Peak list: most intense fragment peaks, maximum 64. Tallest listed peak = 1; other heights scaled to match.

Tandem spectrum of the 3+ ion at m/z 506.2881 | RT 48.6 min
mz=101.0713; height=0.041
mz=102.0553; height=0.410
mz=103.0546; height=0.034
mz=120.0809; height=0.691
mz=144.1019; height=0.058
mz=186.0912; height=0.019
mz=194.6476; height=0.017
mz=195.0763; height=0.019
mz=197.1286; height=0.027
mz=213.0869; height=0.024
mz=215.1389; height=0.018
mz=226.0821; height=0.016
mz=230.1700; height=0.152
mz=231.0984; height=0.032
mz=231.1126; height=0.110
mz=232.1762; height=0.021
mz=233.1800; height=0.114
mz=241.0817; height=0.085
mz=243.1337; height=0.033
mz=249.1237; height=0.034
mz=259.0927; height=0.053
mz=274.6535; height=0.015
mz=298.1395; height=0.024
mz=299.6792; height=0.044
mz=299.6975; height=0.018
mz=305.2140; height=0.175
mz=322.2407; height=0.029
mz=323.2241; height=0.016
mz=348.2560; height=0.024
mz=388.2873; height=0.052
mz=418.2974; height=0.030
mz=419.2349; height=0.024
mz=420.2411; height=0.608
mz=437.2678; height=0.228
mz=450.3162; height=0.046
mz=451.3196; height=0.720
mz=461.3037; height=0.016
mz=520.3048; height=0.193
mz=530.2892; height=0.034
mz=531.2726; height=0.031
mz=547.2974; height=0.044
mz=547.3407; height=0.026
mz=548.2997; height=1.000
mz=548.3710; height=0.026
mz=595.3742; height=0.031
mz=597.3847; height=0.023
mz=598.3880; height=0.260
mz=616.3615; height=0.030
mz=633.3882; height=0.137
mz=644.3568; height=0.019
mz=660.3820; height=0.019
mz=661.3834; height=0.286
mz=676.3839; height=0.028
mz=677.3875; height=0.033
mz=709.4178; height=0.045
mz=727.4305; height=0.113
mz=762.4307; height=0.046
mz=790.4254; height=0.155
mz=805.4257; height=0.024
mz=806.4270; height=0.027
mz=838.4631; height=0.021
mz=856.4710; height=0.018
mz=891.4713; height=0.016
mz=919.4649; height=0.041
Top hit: [TMTpro]-DQLEEFK[TMTpro]
P(correct): 0.75
Runners-up: [TMTpro]-DQIEEFK[TMTpro], probability 0.20
The sequence fits with Ile and with Leu.
Measured neutral mass: 1515.842 Da
Annotation (first sequence): 101.0713 -> immonium Q, 102.0553 -> immonium E, 120.0809 -> immonium F, 215.1389 -> int(LE-CO), 231.0984 -> int(EE-CO), 241.0817 -> int(EE-H2O), 243.1337 -> int(LE), 259.0927 -> int(EE), 299.6975 -> y2++, 305.2140 -> tag ion, 420.2411 -> b1, 451.3196 -> y1, 520.3048 -> a2, 530.2892 -> b2-H2O, 531.2726 -> b2-NH3, 548.2997 -> b2, 598.3880 -> y2, 633.3882 -> a3, 644.3568 -> b3-NH3, 661.3834 -> b3, 709.4178 -> y3-H2O, 727.4305 -> y3, 762.4307 -> a4, 790.4254 -> b4, 838.4631 -> y4-H2O, 856.4710 -> y4, 891.4713 -> a5, 919.4649 -> b5

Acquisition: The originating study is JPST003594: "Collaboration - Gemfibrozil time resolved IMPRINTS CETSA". The sample was sourced from Homo sapiens. Experimental condition: strain: PC3; fraction: 5. The digesting enzyme was trypsin. Data were collected with HCD fragmentation on Q Exactive.